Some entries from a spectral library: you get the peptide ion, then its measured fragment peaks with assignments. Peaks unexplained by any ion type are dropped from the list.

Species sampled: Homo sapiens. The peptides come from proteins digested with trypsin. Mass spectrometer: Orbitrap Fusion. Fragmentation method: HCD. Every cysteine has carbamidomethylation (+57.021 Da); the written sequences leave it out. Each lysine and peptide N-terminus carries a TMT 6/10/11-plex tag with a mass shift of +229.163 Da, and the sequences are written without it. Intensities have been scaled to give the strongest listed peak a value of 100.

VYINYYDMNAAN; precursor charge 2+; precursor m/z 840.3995
(136.075 100) (imm Y)
(719.427 82) (b4+)
(1160.579 46) (b7+)
(492.301 41) (b2+)
(882.491 40) (b5+)
(230.170 34) (intact tag)
(605.385 32) (b3+)
(133.060 25) (y1+)
(329.238 23) (b1+)
(854.499 12) (a5+)
(186.087 11) (y2-H2O+)
(204.098 9) (y2+)
(187.071 9) (y2-NH3+)
(301.242 9) (a1+)
(1045.555 9) (b6+)
(219.080 9) (int. DM-CO)
(246.091 8) (int. MN)
(442.160 8) (int. YYD)
(279.096 8) (int. YD)
(577.391 6) (a3+)
(317.127 5) (int. MNA)
(432.152 5) (int. DMNA)
(1017.564 4) (a6+)
(691.432 4) (a4+)
(247.073 4) (int. DM)
(250.117 4) (int. NY-CO)
(1143.546 4) (b7-NH3+)
(361.117 4) (int. DMN)
(464.310 3) (a2+)
(278.113 3) (int. NY)
(257.125 3) (y3-H2O+)
(1291.618 3) (b8+)
(143.081 2) (int. AA)
(865.459 2) (b5-NH3+)
Estimated confidence: 99%

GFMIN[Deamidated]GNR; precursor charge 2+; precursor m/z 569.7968
(346.182 100) (y3+)
(230.170 49) (intact tag)
(175.118 44) (y1+)
(793.412 41) (b5+)
(565.296 38) (b3+)
(434.259 30) (b2+)
(158.092 19) (y1-NH3+)
(678.383 18) (b4+)
(406.266 15) (a2+)
(287.190 13) (b1+)
(272.136 11) (y2-NH3+)
(329.155 10) (y3-NH3+)
(850.431 8) (b6+)
(120.080 7) (imm F)
(852.409 7) (y7+)
(172.071 6) (int. GN)
(705.336 6) (y6+)
(289.158 5) (y2+)
(560.788 5) (precursor-H2O++)
Estimated confidence: 99%

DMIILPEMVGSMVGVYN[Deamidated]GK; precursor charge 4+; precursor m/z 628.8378
(702.406 100) (b4+)
(433.297 89) (y2+)
(136.076 88) (imm Y)
(548.323 77) (y3+)
(589.320 77) (b3+)
(815.489 71) (b5+)
(227.102 52) (int. PE)
(711.387 48) (y4+)
(476.236 40) (b2+)
(1041.579 26) (b7+)
(358.141 24) (int. PEM)
(230.170 23) (intact tag)
(867.478 22) (y6+)
(376.274 19) (y1+)
(199.107 13) (int. PE-CO)
(345.196 12) (b1+)
(674.409 8) (a4+)
(530.312 7) (y3-H2O+)
(1172.618 7) (b8+)
(203.121 7) (int. MV-CO)
(244.129 7) (int. VGS)
(375.170 6) (int. MVGS)
(457.210 6) (int. PEMV)
(279.097 6) (int. YN[Deamidated])
(448.237 6) (a2+)
(514.234 6) (int. PEMVG)
(231.117 5) (int. MV)
(226.118 5) (int. VGS-H2O)
(356.197 5) (y4++)
(810.454 5) (y5+)
(251.101 4) (int. YN[Deamidated]-CO)
(601.263 3) (int. PEMVGS)
Estimated confidence: 99%

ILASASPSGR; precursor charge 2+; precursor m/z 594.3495
(230.169 100) (intact tag)
(845.443 34) (y9+)
(343.253 33) (b1+)
(315.259 29) (a1+)
(175.118 26) (y1+)
(732.360 24) (y8+)
(772.473 24) (b6+)
(399.197 22) (y4-NH3+)
(456.339 16) (b2+)
(685.443 16) (b5+)
(614.406 14) (b4+)
(661.325 12) (y7+)
(527.376 11) (b3+)
(416.221 9) (y4+)
(158.092 9) (y1-NH3+)
(185.092 8) (int. SP)
(585.346 7) (precursor-H2O++)
(503.255 7) (y5+)
(754.464 6) (b6-H2O+)
(157.097 6) (int. SP-CO)
(215.113 5) (y2-NH3+)
(302.145 5) (y3-NH3+)
(744.477 4) (a6+)
(596.393 3) (b4-H2O+)
(667.426 3) (b5-H2O+)
(232.140 3) (y2+)
Estimated confidence: 99%

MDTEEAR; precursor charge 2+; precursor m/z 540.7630
(246.156 100) (y2+)
(175.119 75) (y1+)
(230.170 54) (intact tag)
(835.370 49) (b5+)
(605.287 48) (y5+)
(706.326 48) (b4+)
(476.237 42) (b2+)
(158.092 34) (y1-NH3+)
(807.372 26) (a5+)
(577.285 21) (b3+)
(229.129 20) (y2-NH3+)
(678.336 18) (a4+)
(720.318 16) (y6+)
(375.198 15) (y3+)
(361.209 12) (b1+)
(333.215 10) (a1+)
(559.274 6) (b3-H2O+)
(504.239 5) (y4+)
(549.291 5) (a3+)
(703.283 4) (y6-NH3+)
(817.359 4) (b5-H2O+)
(531.762 4) (precursor-H2O++)
(231.096 3) (int. TE)
(173.092 3) (int. EA-CO)
(357.189 3) (y3-H2O+)
(688.314 3) (b4-H2O+)
(201.088 3) (int. EA)
Estimated confidence: 99%